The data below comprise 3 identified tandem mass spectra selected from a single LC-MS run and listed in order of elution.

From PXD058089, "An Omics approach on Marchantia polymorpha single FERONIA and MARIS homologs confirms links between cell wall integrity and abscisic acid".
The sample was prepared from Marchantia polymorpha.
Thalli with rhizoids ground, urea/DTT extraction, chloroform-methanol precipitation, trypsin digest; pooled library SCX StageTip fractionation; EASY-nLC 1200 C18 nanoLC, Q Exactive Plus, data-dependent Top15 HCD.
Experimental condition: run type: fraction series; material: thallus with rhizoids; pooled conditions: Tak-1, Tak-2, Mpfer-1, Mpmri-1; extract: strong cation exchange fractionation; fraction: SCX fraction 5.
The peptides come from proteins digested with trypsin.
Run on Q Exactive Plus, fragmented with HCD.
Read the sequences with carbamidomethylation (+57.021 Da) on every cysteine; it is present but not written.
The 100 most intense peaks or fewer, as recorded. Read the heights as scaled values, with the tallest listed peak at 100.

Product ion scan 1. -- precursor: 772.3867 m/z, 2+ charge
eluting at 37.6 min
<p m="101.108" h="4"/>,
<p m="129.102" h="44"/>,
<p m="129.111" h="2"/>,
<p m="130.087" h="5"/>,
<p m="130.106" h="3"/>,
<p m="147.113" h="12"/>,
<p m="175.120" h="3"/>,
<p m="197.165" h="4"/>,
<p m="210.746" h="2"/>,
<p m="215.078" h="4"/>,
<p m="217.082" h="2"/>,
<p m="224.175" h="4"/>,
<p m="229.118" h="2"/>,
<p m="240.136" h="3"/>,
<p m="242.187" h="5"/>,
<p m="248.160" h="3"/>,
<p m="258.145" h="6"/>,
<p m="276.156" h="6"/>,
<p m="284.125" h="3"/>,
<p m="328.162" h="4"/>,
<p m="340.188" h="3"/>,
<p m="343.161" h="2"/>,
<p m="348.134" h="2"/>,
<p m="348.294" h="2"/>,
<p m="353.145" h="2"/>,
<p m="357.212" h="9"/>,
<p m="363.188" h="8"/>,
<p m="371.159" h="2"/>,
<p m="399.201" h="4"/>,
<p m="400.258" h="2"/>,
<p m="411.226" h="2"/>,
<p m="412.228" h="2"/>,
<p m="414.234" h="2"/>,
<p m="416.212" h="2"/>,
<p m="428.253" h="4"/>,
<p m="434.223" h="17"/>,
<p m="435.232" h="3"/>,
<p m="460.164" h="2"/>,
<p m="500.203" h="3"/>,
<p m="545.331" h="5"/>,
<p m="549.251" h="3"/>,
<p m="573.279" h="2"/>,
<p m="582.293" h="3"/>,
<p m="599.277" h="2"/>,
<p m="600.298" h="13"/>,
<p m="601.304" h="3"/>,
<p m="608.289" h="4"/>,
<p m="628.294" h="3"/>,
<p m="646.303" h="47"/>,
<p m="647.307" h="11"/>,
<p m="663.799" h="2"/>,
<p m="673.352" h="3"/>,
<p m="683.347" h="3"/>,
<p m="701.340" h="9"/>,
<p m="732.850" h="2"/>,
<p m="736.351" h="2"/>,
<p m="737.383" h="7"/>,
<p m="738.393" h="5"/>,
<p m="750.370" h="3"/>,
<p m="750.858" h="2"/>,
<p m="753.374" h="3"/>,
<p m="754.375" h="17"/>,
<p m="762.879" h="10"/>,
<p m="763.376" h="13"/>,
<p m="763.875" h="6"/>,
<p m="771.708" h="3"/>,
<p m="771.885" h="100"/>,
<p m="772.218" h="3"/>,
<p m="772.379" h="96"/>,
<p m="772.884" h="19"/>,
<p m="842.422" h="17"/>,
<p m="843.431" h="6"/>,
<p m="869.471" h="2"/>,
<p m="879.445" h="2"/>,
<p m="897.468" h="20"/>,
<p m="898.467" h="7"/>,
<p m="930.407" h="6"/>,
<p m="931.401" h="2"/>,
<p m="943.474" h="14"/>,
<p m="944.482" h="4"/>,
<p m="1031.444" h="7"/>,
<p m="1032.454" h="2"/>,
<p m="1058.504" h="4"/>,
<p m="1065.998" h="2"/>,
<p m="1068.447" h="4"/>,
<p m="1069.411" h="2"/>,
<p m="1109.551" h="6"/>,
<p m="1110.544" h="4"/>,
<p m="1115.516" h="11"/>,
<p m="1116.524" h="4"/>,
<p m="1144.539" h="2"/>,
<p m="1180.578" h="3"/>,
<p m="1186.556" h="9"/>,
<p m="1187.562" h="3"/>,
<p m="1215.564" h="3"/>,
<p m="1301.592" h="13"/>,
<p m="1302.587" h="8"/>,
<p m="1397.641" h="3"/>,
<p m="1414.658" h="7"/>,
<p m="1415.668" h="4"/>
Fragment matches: 147.11 [y1 +K], 276.16 [y2 +E], 363.19 [y3 +S], 434.22 [y4 +A], 549.25 [y5 +D], 646.30 [y6 +P], 842.42 [y8 +PV], 943.47 [y9 +T], 1058.50 [y10 +D], 1115.52 [y11 +G], 1186.56 [y12 +A], 1301.59 [y13 +D], 1414.66 [y14 +L], 242.19 [b2 +KL], 357.21 [b3 +D], 428.25 [b4 +A], 600.30 [b6 +GD], 701.34 [b7 +T], 897.47 [b9 +PV], 1109.55 [b11 +PD], 1180.58 [b12 +A], 129.10 [y1-H2O], 130.09 [y1-NH3], 258.15 [y2-H2O], 416.21 [y4-H2O], 628.29 [y6-H2O], 1397.64 [y14-NH3], 224.18 [b2-H2O], 340.19 [b3-NH3], 411.23 [b4-NH3], 582.29 [b6-H2O], 683.35 [b7-H2O], 879.45 [b9-H2O], 101.11 [a1], 400.26 [a4], 673.35 [a7], 869.47 [a9], 762.88 [parent-H2O^2], 763.38 [parent-NH3^2], 771.89 [parent^2], 217.08 [internal DT], 229.12 [internal LD], 284.13 [internal PDA], 130.11 [y1-H2O isotope], 601.30 [b6 isotope], 647.31 [y6 isotope], 763.88 [parent-NH3^2 isotope], 843.43 [y8 isotope], 898.47 [b9 isotope], 944.48 [y9 isotope], 1116.52 [y11 isotope], 1187.56 [y12 isotope], 1302.59 [y13 isotope], 1415.67 [y14 isotope]
Peptide call: KLDAGDTPVPDASEK picked at isotope +1
Assignment confidence: confident, 99%
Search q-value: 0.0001

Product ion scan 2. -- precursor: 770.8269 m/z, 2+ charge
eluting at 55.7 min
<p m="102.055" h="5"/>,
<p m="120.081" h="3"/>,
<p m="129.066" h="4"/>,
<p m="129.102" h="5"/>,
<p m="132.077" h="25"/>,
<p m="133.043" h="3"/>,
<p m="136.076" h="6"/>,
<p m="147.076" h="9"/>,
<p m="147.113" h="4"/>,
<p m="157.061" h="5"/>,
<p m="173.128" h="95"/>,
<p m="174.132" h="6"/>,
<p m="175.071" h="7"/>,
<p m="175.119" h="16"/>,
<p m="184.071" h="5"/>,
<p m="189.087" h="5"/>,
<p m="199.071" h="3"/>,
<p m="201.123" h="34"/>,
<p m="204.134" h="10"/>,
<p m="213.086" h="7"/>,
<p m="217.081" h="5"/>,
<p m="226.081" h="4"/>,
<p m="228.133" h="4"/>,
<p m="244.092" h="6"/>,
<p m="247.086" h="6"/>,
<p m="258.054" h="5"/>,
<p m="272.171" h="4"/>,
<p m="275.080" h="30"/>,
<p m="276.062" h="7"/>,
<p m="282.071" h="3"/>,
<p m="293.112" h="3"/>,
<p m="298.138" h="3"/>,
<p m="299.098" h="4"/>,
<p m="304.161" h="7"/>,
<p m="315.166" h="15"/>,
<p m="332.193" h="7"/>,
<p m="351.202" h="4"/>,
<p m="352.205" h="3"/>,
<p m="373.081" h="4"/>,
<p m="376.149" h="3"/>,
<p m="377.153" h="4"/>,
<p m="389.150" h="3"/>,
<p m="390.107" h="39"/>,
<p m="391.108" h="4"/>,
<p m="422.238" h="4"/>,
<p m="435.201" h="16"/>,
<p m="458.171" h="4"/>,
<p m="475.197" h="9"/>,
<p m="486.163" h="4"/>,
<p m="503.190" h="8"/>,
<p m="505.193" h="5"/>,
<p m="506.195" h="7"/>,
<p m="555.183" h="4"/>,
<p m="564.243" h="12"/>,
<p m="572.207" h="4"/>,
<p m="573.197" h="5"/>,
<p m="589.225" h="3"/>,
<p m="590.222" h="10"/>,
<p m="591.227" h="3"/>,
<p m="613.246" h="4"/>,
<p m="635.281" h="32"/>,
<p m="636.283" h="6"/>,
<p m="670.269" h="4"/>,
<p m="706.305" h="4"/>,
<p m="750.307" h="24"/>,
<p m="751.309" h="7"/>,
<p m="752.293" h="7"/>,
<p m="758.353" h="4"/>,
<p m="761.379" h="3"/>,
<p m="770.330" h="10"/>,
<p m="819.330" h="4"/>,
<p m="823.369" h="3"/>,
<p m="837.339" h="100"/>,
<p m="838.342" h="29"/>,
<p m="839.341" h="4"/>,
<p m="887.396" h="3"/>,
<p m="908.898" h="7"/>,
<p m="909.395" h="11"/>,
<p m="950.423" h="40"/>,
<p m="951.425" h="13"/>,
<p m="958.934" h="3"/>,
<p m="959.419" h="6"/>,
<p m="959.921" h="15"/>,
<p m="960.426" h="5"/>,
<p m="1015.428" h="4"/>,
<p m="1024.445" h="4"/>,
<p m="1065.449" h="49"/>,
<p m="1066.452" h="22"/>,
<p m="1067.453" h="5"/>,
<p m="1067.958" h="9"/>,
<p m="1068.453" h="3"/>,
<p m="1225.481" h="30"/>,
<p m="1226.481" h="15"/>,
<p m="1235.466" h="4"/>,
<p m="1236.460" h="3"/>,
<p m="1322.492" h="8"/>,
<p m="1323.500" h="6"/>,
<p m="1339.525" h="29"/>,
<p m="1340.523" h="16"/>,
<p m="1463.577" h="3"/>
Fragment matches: 175.12 [y1 +R], 304.16 [y2 +E], 435.20 [y3 +M], 564.24 [y4 +E], 635.28 [y5 +A], 750.31 [y6 +D], 837.34 [y7 +S], 950.42 [y8 +I], 1065.45 [y9 +D], 1225.48 [y10 +C], 613.25 [y10^2], 1339.53 [y11 +N], 670.27 [y11^2], 201.12 [b2 +SI], 315.17 [b3 +N], 475.20 [b4 +C], 590.22 [b5 +D], 819.33 [y7-H2O], 1322.49 [y11-NH3], 298.14 [b3-NH3], 458.17 [b4-NH3], 572.21 [b5-H2O], 573.20 [b5-NH3], 173.13 [a2], 228.13 [internal IN], 247.09 [internal NC-CO], 275.08 [internal NC], 276.06 [internal CD], 389.15 [internal CDI], 390.11 [internal NCD], 503.19 [internal INCD], 102.06 [E immonium], 133.04 [C(cam) immonium], 174.13 [a2 isotope], 391.11 [internal NCD isotope], 591.23 [b5 isotope], 636.28 [y5 isotope], 751.31 [y6 isotope], 838.34 [y7 isotope], 839.34 [y7 2nd isotope], 951.43 [y8 isotope], 1066.45 [y9 isotope], 1067.45 [y9 2nd isotope], 1068.45 [y9 3rd isotope], 1226.48 [y10 isotope], 1323.50 [y11-NH3 isotope], 1340.52 [y11 isotope]
Peptide call: SINCDISDAEMER picked at isotope +1
Assignment confidence: confident, 99%
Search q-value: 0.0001

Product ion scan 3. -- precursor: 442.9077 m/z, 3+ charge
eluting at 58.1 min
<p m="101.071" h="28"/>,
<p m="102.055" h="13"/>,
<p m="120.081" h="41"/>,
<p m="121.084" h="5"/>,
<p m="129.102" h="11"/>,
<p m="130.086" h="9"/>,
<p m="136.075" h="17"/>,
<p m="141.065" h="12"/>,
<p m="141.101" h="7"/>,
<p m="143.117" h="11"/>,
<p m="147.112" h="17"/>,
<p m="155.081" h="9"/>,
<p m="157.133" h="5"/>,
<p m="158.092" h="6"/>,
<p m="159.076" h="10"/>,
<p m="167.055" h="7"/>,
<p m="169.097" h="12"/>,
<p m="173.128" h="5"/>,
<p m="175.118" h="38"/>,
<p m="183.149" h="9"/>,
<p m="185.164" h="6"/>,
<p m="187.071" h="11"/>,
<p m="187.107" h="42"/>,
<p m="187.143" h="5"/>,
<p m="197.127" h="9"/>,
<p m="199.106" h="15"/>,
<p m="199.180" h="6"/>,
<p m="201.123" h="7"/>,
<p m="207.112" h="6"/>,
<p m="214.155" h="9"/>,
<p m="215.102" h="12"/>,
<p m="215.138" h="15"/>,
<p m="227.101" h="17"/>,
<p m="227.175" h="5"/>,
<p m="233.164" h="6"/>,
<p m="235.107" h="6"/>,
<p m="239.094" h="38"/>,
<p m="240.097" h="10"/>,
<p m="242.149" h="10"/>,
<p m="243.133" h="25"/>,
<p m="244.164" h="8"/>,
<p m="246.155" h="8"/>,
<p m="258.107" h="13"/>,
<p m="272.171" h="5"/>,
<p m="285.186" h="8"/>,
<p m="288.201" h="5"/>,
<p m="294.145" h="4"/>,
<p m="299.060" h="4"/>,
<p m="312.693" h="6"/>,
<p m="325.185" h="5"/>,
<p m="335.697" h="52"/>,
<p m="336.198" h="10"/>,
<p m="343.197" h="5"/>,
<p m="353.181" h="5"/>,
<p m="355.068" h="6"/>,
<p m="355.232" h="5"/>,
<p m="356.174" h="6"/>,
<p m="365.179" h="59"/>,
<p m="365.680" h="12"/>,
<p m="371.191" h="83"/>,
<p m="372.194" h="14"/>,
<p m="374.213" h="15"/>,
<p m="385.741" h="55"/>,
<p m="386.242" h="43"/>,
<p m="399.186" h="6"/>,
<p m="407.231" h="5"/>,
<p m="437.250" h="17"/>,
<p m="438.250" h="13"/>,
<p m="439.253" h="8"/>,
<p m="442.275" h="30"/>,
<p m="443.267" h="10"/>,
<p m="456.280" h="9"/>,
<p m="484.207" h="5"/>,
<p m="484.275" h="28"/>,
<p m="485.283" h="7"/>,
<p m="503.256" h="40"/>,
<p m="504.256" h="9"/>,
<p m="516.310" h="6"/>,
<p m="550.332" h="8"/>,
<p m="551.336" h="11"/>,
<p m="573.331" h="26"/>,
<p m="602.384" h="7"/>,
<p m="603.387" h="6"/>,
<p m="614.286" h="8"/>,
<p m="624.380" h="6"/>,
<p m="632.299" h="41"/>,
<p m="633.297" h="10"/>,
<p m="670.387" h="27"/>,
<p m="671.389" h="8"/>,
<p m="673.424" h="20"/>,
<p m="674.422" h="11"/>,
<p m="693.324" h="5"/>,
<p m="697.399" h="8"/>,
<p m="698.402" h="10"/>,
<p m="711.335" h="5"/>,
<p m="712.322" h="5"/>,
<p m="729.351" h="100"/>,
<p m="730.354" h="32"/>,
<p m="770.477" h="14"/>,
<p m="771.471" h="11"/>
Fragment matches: 175.12 [y1 +R], 246.16 [y2 +A], 374.21 [y3 +Q], 503.26 [y4 +E], 632.30 [y5 +E], 729.35 [y6 +P], 365.18 [y6^2], 243.13 [b2 +LE], 371.19 [b3 +Q], 484.28 [b4 +L], 158.09 [y1-NH3], 614.29 [y5-H2O], 711.34 [y6-H2O], 712.32 [y6-NH3], 356.17 [y6-H2O^2], 353.18 [b3-H2O], 215.14 [a2], 343.20 [a3], 456.28 [a4], 355.23 [internal QLI], 101.07 [Q immonium], 102.06 [E immonium], 365.68 [y6^2 isotope], 372.19 [b3 isotope], 485.28 [b4 isotope], 504.26 [y4 isotope], 730.35 [y6 isotope]
Peptide call: LEQLIPEEQAR picked at isotope +1
Assignment confidence: confident, 99%
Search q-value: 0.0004